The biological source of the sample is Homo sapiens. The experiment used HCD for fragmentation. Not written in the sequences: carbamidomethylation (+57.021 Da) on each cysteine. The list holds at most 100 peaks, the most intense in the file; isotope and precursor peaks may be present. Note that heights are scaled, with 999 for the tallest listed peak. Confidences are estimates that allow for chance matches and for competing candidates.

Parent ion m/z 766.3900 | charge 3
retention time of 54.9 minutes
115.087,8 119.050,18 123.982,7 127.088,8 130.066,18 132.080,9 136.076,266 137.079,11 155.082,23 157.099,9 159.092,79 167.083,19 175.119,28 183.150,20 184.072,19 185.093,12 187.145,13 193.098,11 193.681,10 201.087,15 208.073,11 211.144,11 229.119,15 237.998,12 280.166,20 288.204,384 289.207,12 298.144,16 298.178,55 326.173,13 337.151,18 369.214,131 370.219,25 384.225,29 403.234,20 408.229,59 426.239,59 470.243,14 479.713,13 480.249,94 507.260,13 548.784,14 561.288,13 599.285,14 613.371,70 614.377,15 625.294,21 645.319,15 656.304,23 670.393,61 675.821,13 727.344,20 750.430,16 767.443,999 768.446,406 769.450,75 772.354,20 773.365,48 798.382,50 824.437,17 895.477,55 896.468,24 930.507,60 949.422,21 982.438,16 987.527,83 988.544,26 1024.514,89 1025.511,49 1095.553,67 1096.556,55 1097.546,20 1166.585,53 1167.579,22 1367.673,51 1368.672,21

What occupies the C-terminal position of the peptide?
Arginine [R].

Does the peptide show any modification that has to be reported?
Modifications to report: none.

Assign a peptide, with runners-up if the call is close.
  PSLAGPPFGAEAAGSGYPGPLDLR (0.99)

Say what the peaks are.
  175.119 y1
  288.204 y2
  403.234 y3
  613.371 y5
  670.393 y6
  384.225 y7++
  930.507 y8
  987.527 y9
  185.093 b2
  298.178 b3
  369.214 b4
  426.239 b5
  824.437 b9
  895.477 b10
  1024.514 b11
  1095.553 b12
  1166.585 b13
  1367.673 b16
  750.430 y7-NH3
  167.083 b2-H2O
  280.166 b3-H2O
  408.229 b5-H2O
  157.099 a2
  127.088 internal GP-CO
  155.082 internal GP
  183.150 internal PL-CO
  201.087 internal AE
  211.144 internal PL
  229.119 internal LD
  326.173 internal PLD
  470.243 internal PPFGA
  480.249 internal PGPLD
  599.285 internal PPFGAE
  136.076 Y immonium
  137.079 Y immonium M+1
  289.207 y2 M+1
  370.219 b4 M+1
  614.377 y5 M+1
  1025.511 b11 M+1
  1096.556 b12 M+1
  1167.579 b13 M+1
  1368.672 b16 M+1

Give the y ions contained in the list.
y1, y2, y3, y5, y6, y7, y8 and y9.

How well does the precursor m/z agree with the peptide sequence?
The theoretical m/z is 766.3902, which gives an error of -0.3 ppm.

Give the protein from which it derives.
Doublesex- and mab-3-related transcription factor B1 (DMRTB1, Q96MA1), residues 155 to 178.